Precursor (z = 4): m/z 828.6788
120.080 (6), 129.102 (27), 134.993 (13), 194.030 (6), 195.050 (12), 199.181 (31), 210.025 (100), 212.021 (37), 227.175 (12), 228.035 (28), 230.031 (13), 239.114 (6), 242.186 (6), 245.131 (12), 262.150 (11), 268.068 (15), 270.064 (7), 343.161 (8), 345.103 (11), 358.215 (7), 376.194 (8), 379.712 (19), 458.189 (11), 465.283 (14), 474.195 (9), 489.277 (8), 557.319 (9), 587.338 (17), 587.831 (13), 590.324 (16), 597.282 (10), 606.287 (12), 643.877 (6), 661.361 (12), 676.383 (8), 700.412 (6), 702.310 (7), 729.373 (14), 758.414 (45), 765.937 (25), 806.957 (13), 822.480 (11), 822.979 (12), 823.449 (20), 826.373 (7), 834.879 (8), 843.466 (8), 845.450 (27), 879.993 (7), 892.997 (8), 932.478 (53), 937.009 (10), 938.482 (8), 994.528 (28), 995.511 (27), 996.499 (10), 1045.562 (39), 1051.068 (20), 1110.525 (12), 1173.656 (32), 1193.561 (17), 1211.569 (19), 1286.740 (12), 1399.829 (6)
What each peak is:
120.080 → imm F
199.181 → a2+
227.175 → b2+
239.114 → int(TH)
242.186 → int(IK)
245.131 → int(IM)
262.150 → y2+
343.161 → int(LDN)
345.103 → int(DND)
358.215 → int(IML)
376.194 → y3+
379.712 → y7++
458.189 → int(LDND)
465.283 → b4+
474.195 → int(PNFN(+0.98))
489.277 → y4+
587.338 → y11++
590.324 → y5+
597.282 → b11-H2O++
606.287 → b11++
643.877 → y12++
661.361 → y6+
676.383 → b6+
700.412 → y13++
758.414 → y7+
765.937 → y14++
822.480 → y15++
822.979 → y15++ isotope
823.449 → b7+
826.373 → b15-NH3++
834.879 → b15++
845.450 → y8+
879.993 → y16++
932.478 → y9+
937.009 → y17++
938.482 → b8+
994.528 → y18++
1045.562 → y10+
1051.068 → y19++
1110.525 → b10+
1173.656 → y11+
1193.561 → b11-H2O+
1211.569 → b11+
1286.740 → y12+
1399.829 → y13+
Proposed sequence: IITHPNFN(+0.98)GN(+0.98)TLDNDIMLIKLSSPATLNSR (prob. 0.98)
Theoretical neutral mass: 3310.6867 Da | Precursor error: -0.2 ppm | Bond coverage: 24 of 29 | Organism: Sus scrofa | Order not shown by the fragments: T3-H4, P5-N6, G9-N10, S29-R30

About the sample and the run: Derived from Arabidopsis thaliana. Cleaved with trypsin. Instrument for these spectra: Q Exactive Plus.